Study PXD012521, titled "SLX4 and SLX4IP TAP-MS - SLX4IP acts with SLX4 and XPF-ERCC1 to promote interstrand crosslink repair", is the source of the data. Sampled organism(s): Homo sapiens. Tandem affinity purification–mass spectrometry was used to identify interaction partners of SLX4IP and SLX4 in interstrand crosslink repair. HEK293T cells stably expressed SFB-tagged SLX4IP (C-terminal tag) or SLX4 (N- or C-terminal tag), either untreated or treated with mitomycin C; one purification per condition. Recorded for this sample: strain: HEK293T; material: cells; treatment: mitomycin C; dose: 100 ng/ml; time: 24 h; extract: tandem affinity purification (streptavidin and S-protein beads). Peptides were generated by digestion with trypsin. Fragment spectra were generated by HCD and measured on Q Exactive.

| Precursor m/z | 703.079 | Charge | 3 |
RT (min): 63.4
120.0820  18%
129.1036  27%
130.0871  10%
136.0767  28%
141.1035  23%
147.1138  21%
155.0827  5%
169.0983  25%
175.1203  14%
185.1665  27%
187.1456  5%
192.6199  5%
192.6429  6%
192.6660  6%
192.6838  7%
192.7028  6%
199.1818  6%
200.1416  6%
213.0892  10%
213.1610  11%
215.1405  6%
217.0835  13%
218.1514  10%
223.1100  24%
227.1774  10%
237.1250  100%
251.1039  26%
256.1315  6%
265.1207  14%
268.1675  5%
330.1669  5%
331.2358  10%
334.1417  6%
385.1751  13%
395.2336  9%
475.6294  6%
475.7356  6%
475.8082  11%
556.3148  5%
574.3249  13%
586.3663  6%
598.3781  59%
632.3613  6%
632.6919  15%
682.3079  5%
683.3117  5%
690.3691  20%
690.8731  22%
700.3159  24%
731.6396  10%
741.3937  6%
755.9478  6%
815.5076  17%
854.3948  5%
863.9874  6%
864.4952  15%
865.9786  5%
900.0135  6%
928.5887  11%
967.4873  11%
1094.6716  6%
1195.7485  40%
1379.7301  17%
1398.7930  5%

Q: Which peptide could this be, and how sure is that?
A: VLPASELSDPGLLLKQDLAK, probability 99%

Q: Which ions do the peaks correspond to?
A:
147.1138 → y1
218.1514 → y2
331.2358 → y3
574.3249 → y5
815.5076 → y7
928.5887 → y8
1195.7485 → y11
598.3781 → y11(2+)
755.9478 → y14(2+)
863.9874 → y16(2+)
632.3613 → y18(3+)
213.1610 → b2
129.1036 → y1-18
130.0871 → y1-17
200.1416 → y2-18
556.3148 → y5-18
185.1665 → a2
256.1315 → internal PAS
268.1675 → internal PGL
330.1669 → internal SEL
385.1751 → internal PASE